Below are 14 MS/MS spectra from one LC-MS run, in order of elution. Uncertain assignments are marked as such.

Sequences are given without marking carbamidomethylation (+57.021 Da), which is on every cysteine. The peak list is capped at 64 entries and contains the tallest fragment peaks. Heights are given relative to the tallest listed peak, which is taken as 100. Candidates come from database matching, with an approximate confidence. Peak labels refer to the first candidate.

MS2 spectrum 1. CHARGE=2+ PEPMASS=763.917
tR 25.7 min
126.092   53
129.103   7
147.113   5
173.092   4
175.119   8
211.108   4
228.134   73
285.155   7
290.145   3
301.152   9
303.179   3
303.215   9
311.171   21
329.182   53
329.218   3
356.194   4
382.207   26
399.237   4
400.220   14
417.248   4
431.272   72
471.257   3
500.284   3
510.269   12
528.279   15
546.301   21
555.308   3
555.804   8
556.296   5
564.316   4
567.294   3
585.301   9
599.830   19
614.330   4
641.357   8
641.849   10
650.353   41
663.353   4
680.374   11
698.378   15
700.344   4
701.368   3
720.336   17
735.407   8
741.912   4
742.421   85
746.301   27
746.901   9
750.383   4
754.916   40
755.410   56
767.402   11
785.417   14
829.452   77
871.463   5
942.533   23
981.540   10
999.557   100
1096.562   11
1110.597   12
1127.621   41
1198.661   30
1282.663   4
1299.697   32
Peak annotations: 129.103 (y_1-H2O); 147.113 (y_1); 173.092 (TA internal); 211.108 (b_2-NH3); 228.134 (b_2); 301.152 (TAQ internal); 303.215 (y_2); 311.171 (b_3-H2O); 329.182 (b_3); 382.207 (b_4-H2O); 400.220 (b_4); 431.272 (y_3); 500.284 (y_9 2+); 510.269 (b_5-H2O); 528.279 (b_5); 546.301 (y_4); 555.308 (y_10-H2O 2+); 555.804 (y_10-NH3 2+); 564.316 (y_10 2+); 567.294 (b_6-H2O); 585.301 (b_6); 599.830 (y_11 2+); 641.357 (y_12-H2O 2+); 641.849 (y_12-NH3 2+); 650.353 (y_12 2+); 680.374 (b_7-H2O); 698.378 (b_7); 742.421 (y_6); 754.916 (precursor-H2O 2+); 755.410 (precursor-NH3 2+); 767.402 (b_8-H2O); 785.417 (b_8); 829.452 (y_7); 942.533 (y_8); 981.540 (b_10); 999.557 (y_9); 1096.562 (b_11); 1110.597 (y_10-NH3); 1127.621 (y_10); 1198.661 (y_11); 1282.663 (y_12-NH3); 1299.697 (y_12)
Best hit: [+42.0106]-GKTAQGLSPVDQRK 99%
Modifications: acetylation on the N-terminus; Share of listed intensity explained: 85%; Backbone bonds with an ion: 11 of 13; Taxon: Homo sapiens

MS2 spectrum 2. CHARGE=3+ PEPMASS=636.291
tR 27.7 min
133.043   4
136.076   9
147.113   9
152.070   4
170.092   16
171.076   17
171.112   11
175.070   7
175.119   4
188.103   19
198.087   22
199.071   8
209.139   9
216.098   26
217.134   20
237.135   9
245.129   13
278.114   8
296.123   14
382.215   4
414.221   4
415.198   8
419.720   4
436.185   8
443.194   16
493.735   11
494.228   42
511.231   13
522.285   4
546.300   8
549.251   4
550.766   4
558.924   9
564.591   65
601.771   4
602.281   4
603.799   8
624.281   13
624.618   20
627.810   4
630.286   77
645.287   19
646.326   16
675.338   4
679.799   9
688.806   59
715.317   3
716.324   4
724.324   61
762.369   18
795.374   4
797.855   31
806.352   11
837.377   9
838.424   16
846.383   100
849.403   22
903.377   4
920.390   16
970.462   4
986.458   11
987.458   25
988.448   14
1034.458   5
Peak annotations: 175.070 (SS internal); 175.119 (y_1); 188.103 (a_2); 198.087 (b_2-H2O); 199.071 (b_2-NH3); 216.098 (b_2); 217.134 (PF-CO internal); 245.129 (PF internal); 296.123 (b_3-NH3); 443.194 (b_4-NH3); 493.735 (y_9 2+); 546.300 (y_5); 549.251 (y_10-H2O 2+); 564.591 (y_16 3+); 601.771 (y_11 2+); 630.286 (precursor-H2O 3+); 645.287 (y_12 2+); 675.338 (y_6); 679.799 (y_13-H2O 2+); 688.806 (y_13 2+); 715.317 (y_14-H2O 2+); 724.324 (y_14 2+); 762.369 (y_7); 797.855 (y_15 2+); 837.377 (y_16-H2O 2+); 846.383 (y_16 2+); 849.403 (y_8); 903.377 (b_9-H2O); 986.458 (y_9)
Best hit: QSPFASSSEHSSENGSLR 99%
Modifications: none; Share of listed intensity explained: 65%; Backbone bonds with an ion: 12 of 17; Taxon: Homo sapiens

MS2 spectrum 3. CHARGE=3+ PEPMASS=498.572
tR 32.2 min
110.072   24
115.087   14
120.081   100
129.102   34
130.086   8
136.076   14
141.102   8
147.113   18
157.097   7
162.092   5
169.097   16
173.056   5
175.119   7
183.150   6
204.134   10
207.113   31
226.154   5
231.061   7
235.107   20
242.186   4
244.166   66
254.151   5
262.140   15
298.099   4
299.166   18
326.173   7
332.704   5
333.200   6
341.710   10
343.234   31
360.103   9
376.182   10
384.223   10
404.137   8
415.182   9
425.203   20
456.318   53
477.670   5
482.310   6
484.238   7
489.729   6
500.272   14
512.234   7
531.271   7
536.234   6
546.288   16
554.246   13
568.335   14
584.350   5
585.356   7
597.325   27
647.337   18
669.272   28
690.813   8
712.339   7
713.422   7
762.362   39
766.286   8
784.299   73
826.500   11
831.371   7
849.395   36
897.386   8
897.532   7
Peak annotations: 129.102 (y_1-H2O); 130.086 (y_1-NH3); 136.076 (immonium Y); 147.113 (y_1); 242.186 (b_2); 262.140 (y_2); 299.166 (b_5 2+); 326.173 (PLD internal); 343.234 (a_3); 360.103 (DDE internal); 425.203 (y_3); 484.238 (KEEP internal); 500.272 (b_4); 536.234 (y_4-H2O); 554.246 (y_4); 597.325 (b_5); 669.272 (y_5); 690.813 (y_11 2+); 766.286 (y_6-H2O); 784.299 (y_6); 897.386 (y_7)
Best hit: IKEEPLDDEYDK 99%
Modifications: none; Share of listed intensity explained: 36%; Backbone bonds with an ion: 10 of 11; Taxon: Homo sapiens

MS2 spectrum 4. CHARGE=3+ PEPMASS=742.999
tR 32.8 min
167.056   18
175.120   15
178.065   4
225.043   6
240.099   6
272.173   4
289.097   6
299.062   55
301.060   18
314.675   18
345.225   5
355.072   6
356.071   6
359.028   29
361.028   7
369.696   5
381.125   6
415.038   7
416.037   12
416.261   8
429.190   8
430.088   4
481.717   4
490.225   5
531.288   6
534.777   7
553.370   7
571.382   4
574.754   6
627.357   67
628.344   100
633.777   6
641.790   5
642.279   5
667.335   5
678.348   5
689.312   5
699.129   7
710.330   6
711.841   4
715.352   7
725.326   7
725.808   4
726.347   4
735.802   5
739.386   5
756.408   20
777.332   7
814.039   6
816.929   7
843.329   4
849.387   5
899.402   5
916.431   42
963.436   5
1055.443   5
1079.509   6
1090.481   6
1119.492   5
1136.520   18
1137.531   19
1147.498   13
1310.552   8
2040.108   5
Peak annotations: 175.120 (y_1); 289.097 (CQ internal); 314.675 (y_6 2+); 345.225 (y_3); 369.696 (y_7-H2O 2+); 381.125 (GYC internal); 416.261 (y_4); 429.190 (b_3); 481.717 (b_8 2+); 531.288 (y_5); 628.344 (y_6); 725.326 (y_13 2+); 735.802 (b_12 2+); 739.386 (y_7-NH3); 756.408 (y_7); 777.332 (b_6); 899.402 (y_16 2+); 916.431 (y_8); 1079.509 (y_9); 1090.481 (b_9); 1119.492 (y_10-NH3); 1136.520 (y_10); 1137.531 (y_10 iso1); 1147.498 (b_10); 1310.552 (b_11)
Best hit: YQHYGQQGQGYCQPDAAVR selected as M+1 90%
Modifications: only the fixed ones; Share of listed intensity explained: 48%; Backbone bonds with an ion: 12 of 18; Taxon: Homo sapiens

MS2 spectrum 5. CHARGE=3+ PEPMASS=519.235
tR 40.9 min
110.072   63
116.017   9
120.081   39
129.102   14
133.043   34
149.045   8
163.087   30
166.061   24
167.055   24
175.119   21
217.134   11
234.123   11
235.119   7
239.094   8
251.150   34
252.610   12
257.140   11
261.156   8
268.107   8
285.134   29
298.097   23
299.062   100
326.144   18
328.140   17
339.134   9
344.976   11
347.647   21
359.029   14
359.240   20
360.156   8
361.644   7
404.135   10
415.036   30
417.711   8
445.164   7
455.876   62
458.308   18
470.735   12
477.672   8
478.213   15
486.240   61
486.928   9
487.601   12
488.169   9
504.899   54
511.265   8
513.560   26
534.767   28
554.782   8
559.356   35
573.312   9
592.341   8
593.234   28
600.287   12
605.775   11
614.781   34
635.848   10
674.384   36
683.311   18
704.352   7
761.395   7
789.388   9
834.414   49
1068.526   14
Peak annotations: 110.072 (immonium H); 120.081 (immonium F); 133.043 (immonium C(cam)); 163.087 (a_1); 175.119 (y_1); 235.119 (PH internal); 298.097 (HC internal); 328.140 (b_2); 359.240 (y_3); 361.644 (b_5 2+); 417.711 (y_7 2+); 455.876 (y_11 3+); 458.308 (y_4); 486.240 (y_8 2+); 488.169 (b_3); 513.560 (precursor-NH3 3+); 534.767 (y_9 2+); 559.356 (y_5); 605.775 (y_10-H2O 2+); 614.781 (y_10 2+); 674.384 (y_6); 683.311 (y_11 2+); 834.414 (y_7); 1068.526 (y_9)
Best hit: [+43.0058]-FHCPHCDTVIAR 99%
Modifications: carbamylation on the N-terminus; Share of listed intensity explained: 51%; Backbone bonds with an ion: 10 of 11; Taxon: Homo sapiens

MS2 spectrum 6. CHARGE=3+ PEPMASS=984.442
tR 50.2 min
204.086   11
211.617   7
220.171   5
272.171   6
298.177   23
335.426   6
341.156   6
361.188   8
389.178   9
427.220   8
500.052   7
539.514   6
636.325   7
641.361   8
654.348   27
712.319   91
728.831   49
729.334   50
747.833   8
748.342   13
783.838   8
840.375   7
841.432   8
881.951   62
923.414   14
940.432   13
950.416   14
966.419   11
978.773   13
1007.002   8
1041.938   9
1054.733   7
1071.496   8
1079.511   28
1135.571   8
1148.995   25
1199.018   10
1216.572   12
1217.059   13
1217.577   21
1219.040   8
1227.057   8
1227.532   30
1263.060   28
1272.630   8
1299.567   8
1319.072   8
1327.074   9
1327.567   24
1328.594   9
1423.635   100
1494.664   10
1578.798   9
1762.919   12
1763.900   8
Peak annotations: 272.171 (y_2); 298.177 (b_3); 361.188 (y_6-NH3 2+); 427.220 (b_4); 636.325 (b_7-H2O); 654.348 (b_7); 712.319 (y_12 2+); 747.833 (y_13 2+); 840.375 (y_15 2+); 940.432 (y_17 2+); 1071.496 (b_11); 1079.511 (y_9); 1148.995 (y_21 2+); 1227.057 (y_23 2+); 1327.074 (y_25 2+); 1327.567 (y_25 2+ iso1); 1423.635 (y_12); 1494.664 (y_13)
Best hit: TPVEAGVSQSDAENAAPSCPDEHDTLPR selected as M+1 70% or TPVEAGVSQSDAEN[+0.9840]AAPSCPDEHDTLPR 10% or TPVEAGVSQ[+0.9840]SDAENAAPSCPDEHDTLPR 5%
Taxon: Homo sapiens

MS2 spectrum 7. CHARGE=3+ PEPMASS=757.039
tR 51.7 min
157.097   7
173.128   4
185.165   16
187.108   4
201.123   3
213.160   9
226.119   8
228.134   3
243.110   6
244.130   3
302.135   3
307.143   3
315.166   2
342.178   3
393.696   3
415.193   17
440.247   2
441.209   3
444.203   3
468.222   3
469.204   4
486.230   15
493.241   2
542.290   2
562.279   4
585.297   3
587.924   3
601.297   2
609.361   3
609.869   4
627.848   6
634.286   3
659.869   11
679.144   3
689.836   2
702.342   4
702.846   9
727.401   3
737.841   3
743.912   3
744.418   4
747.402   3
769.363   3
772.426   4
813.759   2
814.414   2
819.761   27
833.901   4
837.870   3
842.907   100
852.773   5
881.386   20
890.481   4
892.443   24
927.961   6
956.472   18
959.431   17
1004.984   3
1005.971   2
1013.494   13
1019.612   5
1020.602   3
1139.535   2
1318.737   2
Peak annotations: 173.128 (SI-CO internal); 201.123 (SI internal); 226.119 (b_2-H2O); 228.134 (LN internal); 243.110 (NGA internal); 244.130 (b_2); 307.143 (y_2); 342.178 (NGAV internal); 415.193 (b_4); 444.203 (y_3); 468.222 (b_5-H2O); 469.204 (b_5-NH3); 486.230 (b_5); 585.297 (b_6); 737.841 (y_13 2+); 833.901 (y_15-H2O 2+); 842.907 (y_15 2+); 892.443 (y_16 2+); 927.961 (y_17 2+); 956.472 (y_18 2+); 1004.984 (y_19-NH3 2+); 1013.494 (y_19 2+)
Best hit: [+43.0058]-SLNGAVPLGSNAREESSIHCK 90%
Modifications: carbamylation on the N-terminus; Share of listed intensity explained: 53%; Backbone bonds with an ion: 8 of 20; Taxon: Homo sapiens

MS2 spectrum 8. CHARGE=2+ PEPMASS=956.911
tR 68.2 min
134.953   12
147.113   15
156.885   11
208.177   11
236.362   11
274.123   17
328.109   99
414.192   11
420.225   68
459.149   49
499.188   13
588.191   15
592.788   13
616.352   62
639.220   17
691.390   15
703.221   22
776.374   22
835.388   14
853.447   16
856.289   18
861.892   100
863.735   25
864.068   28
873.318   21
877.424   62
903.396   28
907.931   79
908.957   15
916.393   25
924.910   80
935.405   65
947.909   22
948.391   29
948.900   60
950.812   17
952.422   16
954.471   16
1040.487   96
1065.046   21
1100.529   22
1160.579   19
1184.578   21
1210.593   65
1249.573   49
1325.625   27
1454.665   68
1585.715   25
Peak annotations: 147.113 (y_1); 274.123 (CI internal); 328.109 (b_2); 420.225 (y_3); 459.149 (b_3); 588.191 (b_4); 616.352 (y_5); 639.220 (b_5-CH4SO); 703.221 (b_5); 776.374 (y_6); 861.892 (y_14 2+); 873.318 (b_7); 877.424 (y_7); 924.910 (precursor-CH4SO 2+); 947.909 (precursor-H2O 2+); 948.391 (precursor-NH3 2+); 948.900 (precursor-NH3 2+ iso1); 1040.487 (y_8); 1210.593 (y_10); 1325.625 (y_11); 1454.665 (y_12); 1585.715 (y_13)
Best hit: [+43.0058]-M[+15.9949]HMEDGIYTCPVCIK 99%
Modifications: carbamylation on the N-terminus and oxidation on M1; Share of listed intensity explained: 64%; Backbone bonds with an ion: 11 of 14; Taxon: Homo sapiens

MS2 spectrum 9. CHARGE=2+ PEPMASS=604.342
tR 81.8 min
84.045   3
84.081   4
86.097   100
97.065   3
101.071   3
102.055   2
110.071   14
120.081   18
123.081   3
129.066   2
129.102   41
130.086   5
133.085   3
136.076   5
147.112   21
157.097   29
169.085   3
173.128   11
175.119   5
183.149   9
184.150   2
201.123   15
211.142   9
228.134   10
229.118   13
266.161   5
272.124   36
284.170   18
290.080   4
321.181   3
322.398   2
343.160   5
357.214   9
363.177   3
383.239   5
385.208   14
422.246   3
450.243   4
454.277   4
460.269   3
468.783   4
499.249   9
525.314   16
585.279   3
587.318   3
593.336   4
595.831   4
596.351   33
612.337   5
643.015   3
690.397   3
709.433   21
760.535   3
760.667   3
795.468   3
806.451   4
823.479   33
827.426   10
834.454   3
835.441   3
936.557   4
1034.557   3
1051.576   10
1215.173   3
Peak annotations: 84.081 (immonium K-NH3); 86.097 (immonium L/I); 110.071 (immonium H); 129.102 (a_1); 130.086 (y_1-NH3); 147.112 (y_1); 157.097 (b_1); 201.123 (DL-CO internal); 228.134 (LN internal); 229.118 (DL internal); 266.161 (y_2-H2O); 272.124 (b_2); 284.170 (y_2); 343.160 (DLN internal); 357.214 (a_3); 383.239 (y_3); 385.208 (b_3); 454.277 (y_4); 460.269 (y_9-NH3 2+); 468.783 (y_9 2+); 499.249 (b_4); 525.314 (y_5); 595.831 (precursor-NH3 2+); 596.351 (y_6); 612.337 (b_5); 709.433 (y_7); 806.451 (y_8-NH3); 823.479 (y_8); 936.557 (y_9); 1034.557 (y_10-NH3); 1051.576 (y_10)
Best hit: [+43.0058]-LDLNLAAAVHK 99%
Modifications: carbamylation on the N-terminus; Share of listed intensity explained: 78%; Backbone bonds with an ion: 10 of 10; Taxon: Homo sapiens

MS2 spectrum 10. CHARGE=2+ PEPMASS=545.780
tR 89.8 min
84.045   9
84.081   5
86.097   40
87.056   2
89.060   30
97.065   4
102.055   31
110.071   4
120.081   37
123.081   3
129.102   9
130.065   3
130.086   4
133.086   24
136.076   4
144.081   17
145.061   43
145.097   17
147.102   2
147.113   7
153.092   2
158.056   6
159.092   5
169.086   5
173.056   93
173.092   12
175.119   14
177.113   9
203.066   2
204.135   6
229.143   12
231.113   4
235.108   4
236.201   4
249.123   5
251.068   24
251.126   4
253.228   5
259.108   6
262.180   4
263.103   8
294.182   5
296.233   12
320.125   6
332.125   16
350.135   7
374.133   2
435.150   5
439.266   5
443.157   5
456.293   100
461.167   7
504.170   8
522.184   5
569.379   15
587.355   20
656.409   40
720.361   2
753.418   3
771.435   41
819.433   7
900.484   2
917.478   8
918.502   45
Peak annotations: 84.045 (immonium E-H2O); 86.097 (immonium L/I); 102.055 (immonium E); 120.081 (immonium F); 145.061 (a_1); 173.056 (b_1); 175.119 (y_1); 203.066 (DS internal); 235.108 (FD-CO internal); 263.103 (FD internal); 320.125 (b_2); 332.125 (FDS-H2O internal); 350.135 (FDS internal); 435.150 (b_3); 439.266 (y_4-NH3); 456.293 (y_4); 504.170 (b_4-H2O); 522.184 (b_4); 569.379 (y_5); 656.409 (y_6); 753.418 (y_7-H2O); 771.435 (y_7); 900.484 (y_8-H2O); 918.502 (y_8)
Best hit: [+43.0058]-EFDSLPALR 99%
Modifications: carbamylation on the N-terminus; Share of listed intensity explained: 65%; Backbone bonds with an ion: 6 of 8; Taxon: Homo sapiens

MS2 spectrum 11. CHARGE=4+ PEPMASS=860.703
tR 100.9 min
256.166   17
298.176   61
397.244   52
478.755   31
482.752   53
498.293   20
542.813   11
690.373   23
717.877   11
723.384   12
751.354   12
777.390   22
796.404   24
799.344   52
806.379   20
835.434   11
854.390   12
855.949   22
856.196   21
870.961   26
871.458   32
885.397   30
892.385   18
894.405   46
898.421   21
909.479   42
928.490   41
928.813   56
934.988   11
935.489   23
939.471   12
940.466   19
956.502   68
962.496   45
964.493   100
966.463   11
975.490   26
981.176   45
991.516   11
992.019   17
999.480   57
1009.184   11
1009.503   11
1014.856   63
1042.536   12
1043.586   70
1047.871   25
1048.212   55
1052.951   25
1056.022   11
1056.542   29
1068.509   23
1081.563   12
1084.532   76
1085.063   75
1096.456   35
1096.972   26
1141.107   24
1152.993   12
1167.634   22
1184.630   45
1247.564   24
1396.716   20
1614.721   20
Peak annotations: 298.176 (b_3); 397.244 (b_4); 498.293 (b_5); 542.813 (y_10 2+); 723.384 (y_20 3+); 855.949 (precursor-H2O 4+); 856.196 (precursor-NH3 4+); 870.961 (y_16 2+); 871.458 (y_16 2+ iso1); 909.479 (y_25 3+); 928.490 (y_26 3+); 934.988 (y_17 2+); 935.489 (y_17 2+ iso1); 981.176 (y_28 3+); 991.516 (y_18 2+); 992.019 (y_18 2+ iso1); 1014.856 (y_29 3+); 1047.871 (y_30 3+); 1048.212 (y_30 3+ iso1); 1141.107 (y_21 2+); 1184.630 (y_22 2+)
Best hit: TPVVTGTGPNFSLGELQGHLAYDLNPASTGLRR selected as M+1 80% or TPVVTGTGPNFSLGELQ[+0.9840]GHLAYDLNPASTGLRR 5%
Taxon: Homo sapiens

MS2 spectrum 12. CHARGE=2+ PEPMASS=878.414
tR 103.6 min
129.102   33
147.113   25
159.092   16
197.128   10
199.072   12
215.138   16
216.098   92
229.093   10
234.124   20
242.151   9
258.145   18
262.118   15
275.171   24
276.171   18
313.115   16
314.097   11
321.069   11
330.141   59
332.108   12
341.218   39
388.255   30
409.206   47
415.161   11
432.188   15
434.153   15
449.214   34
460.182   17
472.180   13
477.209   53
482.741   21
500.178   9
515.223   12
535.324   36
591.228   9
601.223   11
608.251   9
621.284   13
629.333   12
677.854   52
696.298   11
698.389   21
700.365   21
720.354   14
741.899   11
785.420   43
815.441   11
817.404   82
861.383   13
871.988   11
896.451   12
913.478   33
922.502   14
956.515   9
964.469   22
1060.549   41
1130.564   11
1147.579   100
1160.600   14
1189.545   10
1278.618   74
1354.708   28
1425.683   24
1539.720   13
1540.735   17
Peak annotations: 129.102 (y_1-H2O); 147.113 (y_1); 199.072 (b_2-NH3); 216.098 (b_2); 229.093 (NN internal); 234.124 (NF-CO internal); 242.151 (LQ internal); 258.145 (y_2-NH3); 262.118 (NF internal); 275.171 (y_2); 313.115 (b_3-NH3); 330.141 (b_3); 388.255 (y_3); 449.214 (a_4); 460.182 (b_4-NH3); 477.209 (b_4); 535.324 (y_4); 591.228 (b_5-NH3); 608.251 (b_5); 698.389 (y_5); 785.420 (y_6); 896.451 (y_7-NH3); 913.478 (y_7); 1060.549 (y_8); 1147.579 (y_9); 1278.618 (y_10); 1425.683 (y_11); 1539.720 (y_12); 1540.735 (y_12 iso1)
Best hit: TNNFMSFQSYFLQK selected as M+1 90%
Modifications: none; Share of listed intensity explained: 58%; Backbone bonds with an ion: 12 of 13; Taxon: Homo sapiens

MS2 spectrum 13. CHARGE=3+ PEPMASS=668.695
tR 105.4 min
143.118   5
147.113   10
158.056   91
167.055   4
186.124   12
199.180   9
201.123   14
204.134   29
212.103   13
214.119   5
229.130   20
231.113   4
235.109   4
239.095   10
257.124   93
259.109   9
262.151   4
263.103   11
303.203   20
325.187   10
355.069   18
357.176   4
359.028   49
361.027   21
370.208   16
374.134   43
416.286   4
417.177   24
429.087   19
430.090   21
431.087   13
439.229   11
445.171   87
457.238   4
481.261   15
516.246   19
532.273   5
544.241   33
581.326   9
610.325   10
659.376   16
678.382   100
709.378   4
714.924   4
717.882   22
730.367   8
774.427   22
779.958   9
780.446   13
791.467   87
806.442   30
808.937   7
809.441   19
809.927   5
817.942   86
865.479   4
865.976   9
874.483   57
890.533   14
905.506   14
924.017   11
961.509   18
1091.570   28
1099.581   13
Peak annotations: 147.113 (y_1); 158.056 (b_1); 186.124 (y_2-H2O); 201.123 (LS internal); 204.134 (y_2); 229.130 (a_2); 257.124 (b_2); 303.203 (y_3); 357.176 (NEL internal); 370.208 (b_3); 416.286 (y_4); 439.229 (b_4-H2O); 457.238 (b_4); 659.376 (y_6); 717.882 (y_13 2+); 774.427 (y_14 2+); 806.442 (y_7); 808.937 (y_15-H2O 2+); 817.942 (y_15 2+); 865.479 (y_16-H2O 2+); 865.976 (y_16-NH3 2+); 874.483 (y_16 2+); 905.506 (y_8); 924.017 (y_17 2+); 1091.570 (y_10); 1099.581 (b_10)
Best hit: [+43.0058]-NVLSLTNKGEVFNELVGK 99%
Modifications: carbamylation on the N-terminus; Share of listed intensity explained: 46%; Backbone bonds with an ion: 13 of 17; Taxon: Homo sapiens

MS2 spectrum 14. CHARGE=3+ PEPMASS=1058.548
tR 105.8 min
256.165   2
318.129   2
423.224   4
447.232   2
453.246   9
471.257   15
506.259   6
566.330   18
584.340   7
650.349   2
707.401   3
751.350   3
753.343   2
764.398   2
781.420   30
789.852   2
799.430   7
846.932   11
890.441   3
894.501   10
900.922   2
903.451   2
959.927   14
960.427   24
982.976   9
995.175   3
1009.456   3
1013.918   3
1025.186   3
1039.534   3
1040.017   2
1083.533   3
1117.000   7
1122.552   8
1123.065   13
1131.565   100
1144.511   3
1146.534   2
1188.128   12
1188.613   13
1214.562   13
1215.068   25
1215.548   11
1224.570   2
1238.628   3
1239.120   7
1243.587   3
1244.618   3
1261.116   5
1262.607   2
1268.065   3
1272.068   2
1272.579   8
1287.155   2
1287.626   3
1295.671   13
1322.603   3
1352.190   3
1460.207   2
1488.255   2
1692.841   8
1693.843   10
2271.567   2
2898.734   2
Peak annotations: 256.165 (b_2); 447.232 (y_4); 453.246 (b_4-H2O); 471.257 (b_4); 566.330 (b_5-H2O); 584.340 (b_5); 781.420 (b_7-H2O); 799.430 (b_7); 846.932 (y_17 2+); 890.441 (y_18 2+); 894.501 (b_8-H2O); 982.976 (y_20 2+); 1039.534 (y_21 2+); 1122.552 (y_23-H2O 2+); 1123.065 (y_23-NH3 2+); 1131.565 (y_23 2+); 1144.511 (y_11); 1188.128 (y_24 2+); 1238.628 (y_25 2+); 1239.120 (y_25 2+ iso1); 1243.587 (y_12); 1287.155 (y_26-NH3 2+); 1295.671 (y_26 2+); 1352.190 (y_27 2+); 1692.841 (y_17); 1693.843 (y_17 iso1)
Best hit: [+43.0058]-LVNTLNTIPSLGQSPGPVVVSNNSSAHGSQR 90%
Modifications: carbamylation on the N-terminus; Share of listed intensity explained: 61%; Backbone bonds with an ion: 13 of 30; Taxon: Homo sapiens

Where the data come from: Species of origin: Homo sapiens. Digestion protease: trypsin. The method of fragmentation was HCD.